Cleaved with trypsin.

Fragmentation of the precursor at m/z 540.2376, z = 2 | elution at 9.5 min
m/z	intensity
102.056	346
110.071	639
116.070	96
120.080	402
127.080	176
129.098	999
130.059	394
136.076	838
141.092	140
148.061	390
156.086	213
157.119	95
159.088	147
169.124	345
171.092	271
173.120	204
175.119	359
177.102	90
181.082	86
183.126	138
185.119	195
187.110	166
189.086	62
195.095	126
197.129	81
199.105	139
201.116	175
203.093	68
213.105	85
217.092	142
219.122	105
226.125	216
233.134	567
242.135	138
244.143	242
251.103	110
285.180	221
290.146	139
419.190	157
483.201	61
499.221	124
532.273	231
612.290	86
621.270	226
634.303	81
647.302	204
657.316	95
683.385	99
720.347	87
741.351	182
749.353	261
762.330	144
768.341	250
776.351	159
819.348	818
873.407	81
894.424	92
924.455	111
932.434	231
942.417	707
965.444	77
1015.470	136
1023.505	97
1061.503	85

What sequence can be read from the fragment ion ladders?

Precursor record: m/z 540.2376 | charge 2+ | neutral mass 1078.461 Da.

y-ion ladder, read starting at the C-terminus, from H2O plus a proton (19.018):
y1 175.119: +156.101 = R
y2 290.146: +115.027 = D
y3 419.190: +129.044 = E
y4 532.273: +113.083 = L/I
y5 647.302: +115.029 = D
y6 762.330: +115.028 = D
y7 819.348: +57.018 = G
y8 932.434: +113.086 = L/I
Last y ion to MH+: 147.03 = M(+15.99)

For the matched peptide, M[+15.9949]LGDDIEDR, the calculated mass is 1078.460 Da. The masses do not tell L from I, so that choice is not read from the ladders.

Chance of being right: 99%
Annotation: 102.056 (imm E) | 175.119 (y1) | 197.129 (b2-CH4SO) | 233.134 (a2) | 290.146 (y2) | 419.190 (y3) | 532.273 (y4) | 647.302 (y5) | 762.330 (y6) | 819.348 (y7) | 932.434 (y8)